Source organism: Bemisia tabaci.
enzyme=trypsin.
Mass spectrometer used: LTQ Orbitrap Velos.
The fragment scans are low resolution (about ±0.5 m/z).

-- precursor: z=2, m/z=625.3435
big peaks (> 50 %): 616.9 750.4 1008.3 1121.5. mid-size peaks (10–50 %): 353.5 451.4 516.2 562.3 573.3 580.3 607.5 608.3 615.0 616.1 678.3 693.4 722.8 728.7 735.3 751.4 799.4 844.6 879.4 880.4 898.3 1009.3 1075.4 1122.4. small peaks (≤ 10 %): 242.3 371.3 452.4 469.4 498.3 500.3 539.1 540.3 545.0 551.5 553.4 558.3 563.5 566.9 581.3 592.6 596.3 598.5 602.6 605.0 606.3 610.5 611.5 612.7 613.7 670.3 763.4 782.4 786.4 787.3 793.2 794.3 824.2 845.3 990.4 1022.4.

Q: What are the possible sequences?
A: KLEEGLEYIR (near certain, 99%)

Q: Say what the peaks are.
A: 1008.3 y8; 1121.5 y9; 750.4 y6; 879.4 y7; 616.1 precursor-H2O^2; 1009.3 y8 13C; 1122.4 y9 13C; 580.3 y4; 451.4 y3; 751.4 y6 13C; 880.4 y7 13C; 799.4 b7; 1075.4 b9; 562.3 y4-H2O; 693.4 y5; 500.3 b4; 670.3 b6; 581.3 y4 13C; 990.4 y8-H2O; 452.4 y3 13C; 540.3 b5-NH3; 782.4 b7-NH3; 371.3 b3; 539.1 b5-H2O